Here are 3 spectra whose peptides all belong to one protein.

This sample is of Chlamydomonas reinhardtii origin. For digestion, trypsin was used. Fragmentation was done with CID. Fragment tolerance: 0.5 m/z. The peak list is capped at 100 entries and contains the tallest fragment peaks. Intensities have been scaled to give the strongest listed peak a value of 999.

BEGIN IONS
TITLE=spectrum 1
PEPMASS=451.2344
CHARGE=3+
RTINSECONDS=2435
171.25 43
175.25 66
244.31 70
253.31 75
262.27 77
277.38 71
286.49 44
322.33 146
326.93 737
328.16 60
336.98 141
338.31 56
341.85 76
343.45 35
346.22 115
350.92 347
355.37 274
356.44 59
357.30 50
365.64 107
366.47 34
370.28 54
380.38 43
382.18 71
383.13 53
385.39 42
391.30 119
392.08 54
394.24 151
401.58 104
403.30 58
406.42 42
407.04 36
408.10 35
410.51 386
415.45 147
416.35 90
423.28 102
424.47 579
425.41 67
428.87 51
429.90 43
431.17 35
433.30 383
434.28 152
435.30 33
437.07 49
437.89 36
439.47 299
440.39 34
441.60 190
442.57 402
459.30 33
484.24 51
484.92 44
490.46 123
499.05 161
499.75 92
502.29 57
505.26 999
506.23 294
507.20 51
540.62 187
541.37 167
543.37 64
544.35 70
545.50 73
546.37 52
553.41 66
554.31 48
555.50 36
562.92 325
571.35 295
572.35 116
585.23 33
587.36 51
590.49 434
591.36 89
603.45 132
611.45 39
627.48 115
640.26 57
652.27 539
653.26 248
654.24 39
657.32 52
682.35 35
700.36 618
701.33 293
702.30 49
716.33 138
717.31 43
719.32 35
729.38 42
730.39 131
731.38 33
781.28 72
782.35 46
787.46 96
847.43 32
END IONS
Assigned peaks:
| m/z | ion |
|---|---|
| 505.26 | y4 |
| 652.27 | y5 |
| 326.93 | y5++ |
| 781.28 | y6 |
| 391.30 | y6++ |
| 355.37 | b3 |
| 571.35 | b5 |
| 700.36 | b6 |
| 350.92 | b6++ |
| 847.43 | b7 |
| 424.47 | b7++ |
| 415.45 | b7-H2O++ |
| 603.45 | b10++ or y10-H2O++ |
| 356.44 | b3 M+1 |
| 506.23 | y4 M+1 |
| 572.35 | b5 M+1 |
| 653.26 | y5 M+1 |
| 701.33 | b6 M+1 |
| 782.35 | y6 M+1 |
Candidate sequences:
  KILSEEFGWDK - 99%

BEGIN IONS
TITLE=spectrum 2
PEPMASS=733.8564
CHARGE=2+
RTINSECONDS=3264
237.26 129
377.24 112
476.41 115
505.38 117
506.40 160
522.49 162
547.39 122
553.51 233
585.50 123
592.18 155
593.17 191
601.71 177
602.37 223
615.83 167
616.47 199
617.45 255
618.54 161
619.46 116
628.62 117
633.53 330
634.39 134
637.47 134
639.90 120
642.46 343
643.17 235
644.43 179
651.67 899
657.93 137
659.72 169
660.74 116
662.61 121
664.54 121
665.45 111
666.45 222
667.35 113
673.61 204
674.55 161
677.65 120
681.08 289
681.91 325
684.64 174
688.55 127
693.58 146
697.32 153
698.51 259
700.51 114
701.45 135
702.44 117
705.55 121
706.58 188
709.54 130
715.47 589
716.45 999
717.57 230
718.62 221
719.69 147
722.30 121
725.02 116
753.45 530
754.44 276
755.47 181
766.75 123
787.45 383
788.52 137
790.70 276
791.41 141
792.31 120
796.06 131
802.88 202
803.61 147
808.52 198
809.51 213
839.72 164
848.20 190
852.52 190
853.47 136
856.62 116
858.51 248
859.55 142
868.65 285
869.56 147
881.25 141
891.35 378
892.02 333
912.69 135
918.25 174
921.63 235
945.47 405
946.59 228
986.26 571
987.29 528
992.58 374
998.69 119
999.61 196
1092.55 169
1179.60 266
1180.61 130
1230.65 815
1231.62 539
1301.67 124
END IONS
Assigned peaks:
| m/z | ion |
|---|---|
| 237.26 | y2 |
| 617.45 | y5 |
| 787.45 | y7 |
| 858.51 | y8 |
| 945.47 | y9 |
| 1092.55 | y10 |
| 1179.60 | y11 |
| 639.90 | y12++ |
| 1230.65 | b12 |
| 1301.67 | b13 |
| 725.02 | precursor-H2O++ |
| 788.52 | y7 M+1 |
| 859.55 | y8 M+1 |
| 946.59 | y9 M+1 |
| 1180.61 | y11 M+1 |
| 1231.62 | b12 M+1 |
Candidate sequences:
  STVSFSAGLHGWAF - 99%

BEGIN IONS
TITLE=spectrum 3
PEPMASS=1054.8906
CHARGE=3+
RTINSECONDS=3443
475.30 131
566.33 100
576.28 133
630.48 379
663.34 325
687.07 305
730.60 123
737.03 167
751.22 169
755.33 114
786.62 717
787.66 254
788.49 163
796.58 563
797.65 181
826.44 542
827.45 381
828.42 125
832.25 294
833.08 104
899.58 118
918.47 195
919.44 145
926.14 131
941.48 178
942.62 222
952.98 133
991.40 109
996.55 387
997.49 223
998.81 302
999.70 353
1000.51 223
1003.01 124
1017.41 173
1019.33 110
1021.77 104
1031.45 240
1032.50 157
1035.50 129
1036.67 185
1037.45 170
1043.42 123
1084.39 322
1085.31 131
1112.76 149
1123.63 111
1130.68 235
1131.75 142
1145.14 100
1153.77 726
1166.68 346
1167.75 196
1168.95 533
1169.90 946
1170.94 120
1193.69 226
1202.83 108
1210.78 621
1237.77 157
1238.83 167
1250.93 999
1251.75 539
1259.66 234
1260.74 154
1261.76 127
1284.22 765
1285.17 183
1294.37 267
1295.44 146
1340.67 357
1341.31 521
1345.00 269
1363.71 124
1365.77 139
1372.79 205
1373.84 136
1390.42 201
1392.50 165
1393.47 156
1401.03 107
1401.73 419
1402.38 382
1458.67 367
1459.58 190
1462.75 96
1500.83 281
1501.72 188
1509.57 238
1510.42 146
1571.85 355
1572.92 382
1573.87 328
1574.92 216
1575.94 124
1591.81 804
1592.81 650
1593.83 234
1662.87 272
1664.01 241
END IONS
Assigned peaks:
| m/z | ion |
|---|---|
| 475.30 | y4 |
| 576.28 | y5 |
| 663.34 | y6 |
| 826.44 | y7 |
| 996.55 | y9 |
| 1166.68 | y11 |
| 1237.77 | y12 |
| 1365.77 | y13 |
| 1591.81 | y15 |
| 796.58 | y15++ |
| 1662.87 | y16 |
| 832.25 | y16++ |
| 952.98 | y18++ |
| 755.33 | b6 |
| 918.47 | b7 |
| 1031.45 | b8 |
| 1130.68 | b9 |
| 1259.66 | b10 |
| 630.48 | b10++ |
| 1372.79 | b11 |
| 687.07 | b11++ |
| 1500.83 | b12 |
| 1571.85 | b13 |
| 786.62 | b13++ |
| 899.58 | b15++ |
| 998.81 | b17++ |
| 1084.39 | b19++ |
| 1112.76 | b20++ |
| 1168.95 | b21++ |
| 1250.93 | b22++ |
| 1294.37 | b23++ |
| 1345.00 | b24++ |
| 1458.67 | b26++ |
| 919.44 | b7 M+1 |
| 997.49 | y9 M+1 |
| 1032.50 | b8 M+1 |
| 1131.75 | b9 M+1 |
| 1167.75 | y11 M+1 |
| 1260.74 | b10 M+1 |
| 1373.84 | b11 M+1 |
| 1501.72 | b12 M+1 |
| 1572.92 | b13 M+1 |
| 1592.81 | y15 M+1 |
| 1664.01 | y16 M+1 |
Candidate sequences:
  RLC(cam)EPVYLVEIQAPEQALGGIYSTLNTK - 99%

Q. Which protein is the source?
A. Elongation factor Tu, chloroplastic (CHLRE_12g516200v5, A8JHX9).

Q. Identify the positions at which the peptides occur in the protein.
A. STVSFSAGLHGWAF (207-220), KILSEEFGWDK (620-630), RLCEPVYLVEIQAPEQALGGIYSTLNTK (726-753).

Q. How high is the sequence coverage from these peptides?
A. 6% of the sequence (53 out of 845 residues).